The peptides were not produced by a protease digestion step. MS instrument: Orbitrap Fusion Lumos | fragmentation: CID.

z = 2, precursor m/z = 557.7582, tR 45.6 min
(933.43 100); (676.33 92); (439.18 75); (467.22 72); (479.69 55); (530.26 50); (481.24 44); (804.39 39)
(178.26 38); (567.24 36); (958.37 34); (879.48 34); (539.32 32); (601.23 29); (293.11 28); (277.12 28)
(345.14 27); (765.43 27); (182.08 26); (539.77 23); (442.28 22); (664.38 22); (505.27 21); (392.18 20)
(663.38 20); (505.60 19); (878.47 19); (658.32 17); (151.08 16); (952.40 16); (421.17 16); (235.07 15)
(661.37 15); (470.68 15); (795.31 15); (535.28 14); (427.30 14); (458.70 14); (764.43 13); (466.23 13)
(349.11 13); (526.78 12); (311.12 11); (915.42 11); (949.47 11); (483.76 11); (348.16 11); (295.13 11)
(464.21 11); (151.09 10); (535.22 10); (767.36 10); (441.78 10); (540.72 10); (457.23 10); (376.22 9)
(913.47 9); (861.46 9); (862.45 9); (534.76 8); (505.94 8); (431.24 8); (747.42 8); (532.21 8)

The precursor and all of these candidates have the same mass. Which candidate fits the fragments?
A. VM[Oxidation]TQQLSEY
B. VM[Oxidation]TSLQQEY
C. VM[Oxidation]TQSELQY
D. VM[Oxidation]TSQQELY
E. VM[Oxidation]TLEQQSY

VM[Oxidation]TSLQQEY, listed as B.

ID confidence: near certain, 99%
Ions assigned:
182.08 → y1
293.11 → y2-H2O
311.12 → y2
348.16 → b3
421.17 → y3-H2O
439.18 → y3
530.26 → b5-H2O
567.24 → y4
658.32 → b6-H2O
676.33 → b6
767.36 → y6
804.39 → b7
915.42 → b8-H2O
933.43 → b8